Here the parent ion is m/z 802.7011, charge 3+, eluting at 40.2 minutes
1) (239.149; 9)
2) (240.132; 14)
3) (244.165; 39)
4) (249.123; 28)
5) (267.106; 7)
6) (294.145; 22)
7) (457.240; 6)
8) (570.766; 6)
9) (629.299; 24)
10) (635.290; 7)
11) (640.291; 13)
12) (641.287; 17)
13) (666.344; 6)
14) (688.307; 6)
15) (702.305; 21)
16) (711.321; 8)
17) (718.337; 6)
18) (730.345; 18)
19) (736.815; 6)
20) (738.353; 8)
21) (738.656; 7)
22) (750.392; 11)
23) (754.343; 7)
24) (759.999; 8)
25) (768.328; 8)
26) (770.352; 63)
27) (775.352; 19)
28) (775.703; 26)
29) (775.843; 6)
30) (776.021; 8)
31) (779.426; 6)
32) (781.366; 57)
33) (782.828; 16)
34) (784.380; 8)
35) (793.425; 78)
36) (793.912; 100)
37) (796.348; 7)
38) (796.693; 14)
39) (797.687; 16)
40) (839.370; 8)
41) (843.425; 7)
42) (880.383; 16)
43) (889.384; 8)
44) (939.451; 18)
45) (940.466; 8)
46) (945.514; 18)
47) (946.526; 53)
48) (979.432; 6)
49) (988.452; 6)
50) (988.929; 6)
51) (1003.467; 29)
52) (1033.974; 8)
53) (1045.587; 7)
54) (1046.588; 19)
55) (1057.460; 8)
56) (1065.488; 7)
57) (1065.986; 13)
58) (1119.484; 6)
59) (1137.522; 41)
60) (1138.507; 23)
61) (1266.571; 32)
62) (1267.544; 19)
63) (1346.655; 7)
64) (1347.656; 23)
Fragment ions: 249.123 a2; 294.145 y2; 570.766 y9²⁺; 629.299 y5; 635.290 y10²⁺; 702.305 b11²⁺; 730.345 y6; 781.366 prec-CH4SO³⁺; 796.693 prec-H2O³⁺; 843.425 y7; 880.383 b14-H2O²⁺; 889.384 b14²⁺; 979.432 b16-H2O²⁺; 988.452 b16²⁺; 1003.467 y8; 1065.488 y17²⁺; 1065.986 y17²⁺ 13C; 1137.522 b9; 1266.571 b10
Assignment: EFPSRIEYDEHC[Carbamidomethyl]LTPTHM[Oxidation]K (prob. 0.99)
Mods: carbamidomethylation on C12 and oxidation on M18 | Molecular formula: C104H156N28O34S2 | Monoisotopic mass: 2405.0780 Da | Precursor error: +1.4 ppm | Intensity explained: 32% | Bond coverage: 9 of 18 | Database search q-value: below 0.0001

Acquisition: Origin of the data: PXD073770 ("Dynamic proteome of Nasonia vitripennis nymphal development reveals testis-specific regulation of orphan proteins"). The sample comes from Nasonia vitripennis. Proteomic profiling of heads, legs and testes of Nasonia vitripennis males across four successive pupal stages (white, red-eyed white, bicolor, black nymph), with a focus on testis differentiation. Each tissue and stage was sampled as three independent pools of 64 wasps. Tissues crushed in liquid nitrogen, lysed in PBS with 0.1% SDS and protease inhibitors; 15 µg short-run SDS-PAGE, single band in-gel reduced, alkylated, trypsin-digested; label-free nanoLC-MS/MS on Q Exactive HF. The protease used was trypsin. Measurements were performed with Q Exactive HF as the instrument.